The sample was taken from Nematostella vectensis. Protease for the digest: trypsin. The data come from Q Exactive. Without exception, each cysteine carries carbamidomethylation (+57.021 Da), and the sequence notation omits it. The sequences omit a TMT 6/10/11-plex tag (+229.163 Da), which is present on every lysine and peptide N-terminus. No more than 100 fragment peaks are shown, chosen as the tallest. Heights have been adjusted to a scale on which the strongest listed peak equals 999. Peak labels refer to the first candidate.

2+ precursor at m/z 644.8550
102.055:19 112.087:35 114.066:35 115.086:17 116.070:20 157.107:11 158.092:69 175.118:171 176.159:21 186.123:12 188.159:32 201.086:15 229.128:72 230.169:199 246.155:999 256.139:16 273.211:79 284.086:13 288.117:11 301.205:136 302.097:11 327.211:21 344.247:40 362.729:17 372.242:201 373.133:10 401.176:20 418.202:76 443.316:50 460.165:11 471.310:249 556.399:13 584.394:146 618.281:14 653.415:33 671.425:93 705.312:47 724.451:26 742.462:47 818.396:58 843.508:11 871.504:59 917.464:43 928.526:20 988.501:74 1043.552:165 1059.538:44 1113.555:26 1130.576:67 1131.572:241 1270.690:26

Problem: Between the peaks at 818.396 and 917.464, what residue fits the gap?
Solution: The spacing comes out at 99.068. That corresponds to valine (V), residue mass 99.068.

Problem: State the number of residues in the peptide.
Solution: 11 residues.

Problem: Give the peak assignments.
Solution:
mz,ion
175.12,y1 +R
246.16,y2 +A
418.20,y4 +GD
618.28,y6 +AE
705.31,y7 +S
818.40,y8 +I
917.46,y9 +V
988.50,y10 +A
301.21,b1 +A
372.24,b2 +A
471.31,b3 +V
584.39,b4 +I
671.43,b5 +S
742.46,b6 +A
871.50,b7 +E
928.53,b8 +G
1043.55,b9 +D
157.11,y1-H2O
158.09,y1-NH3
229.13,y2-NH3
401.18,y4-NH3
653.42,b5-H2O
724.45,b6-H2O
273.21,a1
344.25,a2
443.32,a3
556.40,a4
843.51,a7
201.09,internal-AE
284.09,internal-EGD-H2O
288.12,internal-SAE
302.10,internal-EGD
373.13,internal-AEGD
102.06,immonium E
112.09,immonium R-NH3
230.17,tag ion

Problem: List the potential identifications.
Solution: AAVISAEGDAR (confidence 99%)